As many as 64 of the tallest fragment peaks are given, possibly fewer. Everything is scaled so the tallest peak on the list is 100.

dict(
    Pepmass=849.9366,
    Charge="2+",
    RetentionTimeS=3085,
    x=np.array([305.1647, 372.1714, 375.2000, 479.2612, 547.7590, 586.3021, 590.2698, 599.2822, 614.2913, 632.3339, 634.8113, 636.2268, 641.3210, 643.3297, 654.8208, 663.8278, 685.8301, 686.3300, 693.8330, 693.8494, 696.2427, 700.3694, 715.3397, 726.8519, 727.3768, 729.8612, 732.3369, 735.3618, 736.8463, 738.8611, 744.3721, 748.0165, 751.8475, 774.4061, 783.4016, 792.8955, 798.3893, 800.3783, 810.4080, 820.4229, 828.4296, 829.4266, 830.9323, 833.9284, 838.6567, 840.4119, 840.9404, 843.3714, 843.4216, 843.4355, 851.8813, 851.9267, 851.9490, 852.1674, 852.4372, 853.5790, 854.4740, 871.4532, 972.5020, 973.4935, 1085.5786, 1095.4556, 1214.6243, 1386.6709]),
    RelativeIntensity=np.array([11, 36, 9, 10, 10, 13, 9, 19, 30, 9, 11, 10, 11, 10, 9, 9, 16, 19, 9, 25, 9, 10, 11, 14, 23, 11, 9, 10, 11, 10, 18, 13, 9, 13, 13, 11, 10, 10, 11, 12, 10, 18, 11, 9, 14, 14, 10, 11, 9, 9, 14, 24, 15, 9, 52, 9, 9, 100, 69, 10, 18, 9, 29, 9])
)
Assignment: ELELELTPQGTLAER
ID confidence: firm, 99%
Could also be: none close
PTMs: none | Chemical formula: C73H123N19O27 | Theoretical neutral mass: 1697.8836 Da | Intensity explained: 37% | Cleavages seen: 7 of 14 | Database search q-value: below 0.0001 | Observed mass: 1697.859 Da | Cleavage: one end was not made by the enzyme
Annotation: y8 = 871.4532, y9 = 972.5020, b3 = 372.1714, b5 = 614.2913, y11 = 1214.6243, b6 = 727.3768, y10 = 1085.5786, a5 = 586.3021, y7 = 774.4061, b7-H2O = 810.4080, b7 = 828.4296, precursor-H2O++ = 840.9404, y3 = 375.2000

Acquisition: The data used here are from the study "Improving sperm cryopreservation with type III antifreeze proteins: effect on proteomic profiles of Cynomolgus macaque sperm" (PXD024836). Recorded for this sample: organism: Macaca fascicularis; material: sperm. The protease here was trypsin. Measured on timsTOF Pro.